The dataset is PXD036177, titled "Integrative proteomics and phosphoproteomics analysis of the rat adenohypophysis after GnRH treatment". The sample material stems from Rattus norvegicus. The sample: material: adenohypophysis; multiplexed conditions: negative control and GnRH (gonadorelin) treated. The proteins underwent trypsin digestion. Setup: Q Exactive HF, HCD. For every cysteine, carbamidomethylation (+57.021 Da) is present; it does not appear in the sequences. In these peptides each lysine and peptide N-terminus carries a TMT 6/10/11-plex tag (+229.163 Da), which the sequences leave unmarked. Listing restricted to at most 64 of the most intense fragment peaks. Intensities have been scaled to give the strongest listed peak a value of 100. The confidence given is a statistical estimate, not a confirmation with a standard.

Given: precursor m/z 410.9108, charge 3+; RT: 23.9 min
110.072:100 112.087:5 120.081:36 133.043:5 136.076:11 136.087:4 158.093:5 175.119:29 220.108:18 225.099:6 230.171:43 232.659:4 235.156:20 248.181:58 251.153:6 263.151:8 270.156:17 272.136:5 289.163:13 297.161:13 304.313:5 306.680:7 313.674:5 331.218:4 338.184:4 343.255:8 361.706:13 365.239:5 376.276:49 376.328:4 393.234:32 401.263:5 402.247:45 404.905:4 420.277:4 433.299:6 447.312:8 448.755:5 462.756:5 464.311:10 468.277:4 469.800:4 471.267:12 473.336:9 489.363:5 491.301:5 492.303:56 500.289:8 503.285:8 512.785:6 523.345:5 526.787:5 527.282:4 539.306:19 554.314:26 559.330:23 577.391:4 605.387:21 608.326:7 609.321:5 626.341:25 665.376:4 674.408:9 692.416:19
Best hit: YVISHLNR
Posterior probability: 99%
Calculated monoisotopic mass: 1229.7083 Da
Intensity explained: 56%
Backbone bonds with an ion: 7 of 7
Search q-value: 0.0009
Protein match: Rho GTPase-activating protein 35 (Arhgap35, P81128)
Precursor neutral mass: 1229.711 Da
Order taken from the database: none
Fragment matches: immonium H = 110.07, b2 = 492.30, y3 = 402.25, intact tag = 230.17, b1 = 393.23, y1 = 175.12, y5 = 626.34, b3 = 605.39, y4 = 539.31, b4 = 692.42, y4++ = 270.16, y6-NH3++ = 361.71, y2 = 289.16, immonium Y = 136.08, a2 = 464.31, b4-H2O = 674.41, y5-H2O = 608.33, internal-SH = 225.10, internal-HL = 251.15, a1 = 365.24, y2-NH3 = 272.14, y5++ = 313.67, y1-NH3 = 158.09, immonium R-NH3 = 112.09, precursor-H2O+++ = 404.91, a3 = 577.39, internal-ISH = 338.18